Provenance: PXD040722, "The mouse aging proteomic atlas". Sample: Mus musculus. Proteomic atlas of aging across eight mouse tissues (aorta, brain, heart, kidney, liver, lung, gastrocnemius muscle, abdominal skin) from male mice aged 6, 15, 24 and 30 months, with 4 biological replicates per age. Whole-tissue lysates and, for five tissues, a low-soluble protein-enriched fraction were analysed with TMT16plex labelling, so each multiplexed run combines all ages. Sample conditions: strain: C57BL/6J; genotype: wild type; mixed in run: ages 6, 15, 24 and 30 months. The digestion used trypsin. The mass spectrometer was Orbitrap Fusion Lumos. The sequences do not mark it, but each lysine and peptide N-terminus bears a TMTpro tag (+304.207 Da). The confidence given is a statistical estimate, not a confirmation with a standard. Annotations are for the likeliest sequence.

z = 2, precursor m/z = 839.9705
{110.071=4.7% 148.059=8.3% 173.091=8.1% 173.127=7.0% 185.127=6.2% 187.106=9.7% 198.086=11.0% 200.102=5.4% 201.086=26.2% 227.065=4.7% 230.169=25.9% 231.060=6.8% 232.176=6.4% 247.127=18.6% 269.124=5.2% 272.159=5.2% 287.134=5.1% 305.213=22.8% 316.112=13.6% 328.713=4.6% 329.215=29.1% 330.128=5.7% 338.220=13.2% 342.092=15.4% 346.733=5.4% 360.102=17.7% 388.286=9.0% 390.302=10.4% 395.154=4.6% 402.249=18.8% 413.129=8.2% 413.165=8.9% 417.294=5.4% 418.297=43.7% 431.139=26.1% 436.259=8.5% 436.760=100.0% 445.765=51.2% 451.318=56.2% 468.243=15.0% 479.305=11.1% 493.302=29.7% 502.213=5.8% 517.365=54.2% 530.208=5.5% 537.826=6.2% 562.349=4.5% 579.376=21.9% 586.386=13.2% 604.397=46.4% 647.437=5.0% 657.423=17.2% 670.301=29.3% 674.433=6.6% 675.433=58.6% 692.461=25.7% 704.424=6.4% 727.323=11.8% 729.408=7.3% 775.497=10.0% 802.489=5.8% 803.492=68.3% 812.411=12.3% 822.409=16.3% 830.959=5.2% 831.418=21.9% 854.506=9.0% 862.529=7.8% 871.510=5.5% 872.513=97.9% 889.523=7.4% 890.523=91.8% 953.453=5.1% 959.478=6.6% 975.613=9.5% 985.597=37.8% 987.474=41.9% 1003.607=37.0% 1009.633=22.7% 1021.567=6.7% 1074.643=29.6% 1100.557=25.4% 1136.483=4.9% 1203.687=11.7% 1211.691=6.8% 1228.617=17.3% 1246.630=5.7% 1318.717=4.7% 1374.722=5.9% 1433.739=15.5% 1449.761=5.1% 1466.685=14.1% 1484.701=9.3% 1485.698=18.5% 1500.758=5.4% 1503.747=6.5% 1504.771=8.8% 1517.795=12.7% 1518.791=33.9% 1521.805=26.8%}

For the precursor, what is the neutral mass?
1677.926 Da, found by subtracting 1.00728 from the m/z and multiplying the difference by 2.

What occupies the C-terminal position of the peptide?
Residue: lysine (K).

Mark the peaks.
451.318  y1
579.376  y2
692.461  y3
1009.633  y6
1211.691  y8
468.243  b1
670.301  b3
727.323  b4
987.474  b6
1100.557  b7
1228.617  b8
562.349  y2-NH3
675.433  y3-NH3
959.478  a6
830.959  parent-H2O(2+)
305.213  intact tag

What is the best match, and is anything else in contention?
M[+31.9898]SDGLFLQK
How sure: probable, 90%